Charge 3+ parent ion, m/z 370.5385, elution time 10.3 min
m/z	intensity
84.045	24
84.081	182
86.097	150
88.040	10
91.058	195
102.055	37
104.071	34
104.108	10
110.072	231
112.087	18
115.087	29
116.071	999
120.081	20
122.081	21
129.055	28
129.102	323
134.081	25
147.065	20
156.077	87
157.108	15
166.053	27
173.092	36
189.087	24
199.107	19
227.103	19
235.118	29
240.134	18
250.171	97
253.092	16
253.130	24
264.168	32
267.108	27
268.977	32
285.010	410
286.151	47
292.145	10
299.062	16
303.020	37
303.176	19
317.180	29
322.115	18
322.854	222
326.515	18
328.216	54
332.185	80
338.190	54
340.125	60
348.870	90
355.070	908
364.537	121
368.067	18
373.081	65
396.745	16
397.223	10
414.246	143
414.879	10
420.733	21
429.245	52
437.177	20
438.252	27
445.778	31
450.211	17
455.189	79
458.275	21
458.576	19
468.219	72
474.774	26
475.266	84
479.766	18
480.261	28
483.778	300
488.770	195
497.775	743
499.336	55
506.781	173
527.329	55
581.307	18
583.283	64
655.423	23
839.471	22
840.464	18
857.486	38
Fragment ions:
- y1 +P, 116.071
- y2 +H, 253.130
- y4 +SD, 455.189
- y5 +K, 583.283
- y5 2+, 292.145
- b2 +RE, 286.151
- b3 +K, 414.246
- b4 +I, 527.329
- b4 2+, 264.168
- b5 +K, 655.423
- b5 2+, 328.216
- b7 +SD, 857.486
- b7 2+, 429.245
- b8 2+ +H, 497.775
- y2-H2O, 235.118
- y4-H2O, 437.177
- b3-NH3, 397.223
- b7-H2O, 839.471
- b7-NH3, 840.464
- b7-NH3 2+, 420.733
- b8-H2O 2+, 488.770
- a4, 499.336
- prec-H2O 3+, 364.537
- int. DH, 253.092
- int. SDH-H2O, 322.115
- int. SDH, 340.125
- int. KSDH, 468.219
- imm(E-H2O), 84.045
- imm(K-NH3), 84.081
- imm(L/I), 86.097
- imm(D), 88.040
- imm(E), 102.055
- imm(H), 110.072
- imm(R-NH3), 112.087
Likeliest peptide: REKIKSDHP 90%
Chemical formula: C47H80N16O15 | Explained intensity: 49% | Cleavages seen: 6 of 8 | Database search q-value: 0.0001 | Source protein: FACT complex subunit SSRP1 (SSRP1, Q08945) | Neutral mass: 1108.594 Da

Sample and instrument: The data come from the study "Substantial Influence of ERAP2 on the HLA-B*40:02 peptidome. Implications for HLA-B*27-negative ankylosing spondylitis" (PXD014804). Taxon: Homo sapiens. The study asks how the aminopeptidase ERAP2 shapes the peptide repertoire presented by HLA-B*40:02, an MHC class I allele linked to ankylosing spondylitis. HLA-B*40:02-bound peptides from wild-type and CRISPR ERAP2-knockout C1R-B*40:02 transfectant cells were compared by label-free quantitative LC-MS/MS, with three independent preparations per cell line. Conditions of this sample: strain: HMy2.C1R transfected with HLA-B*40:02; material: B lymphoblastoid cells; extract: HLA class I-bound peptides (W6/32 immunoaffinity, acid elution). Undigested sample; no protease applied. Instrument: Q Exactive; fragmentation: HCD.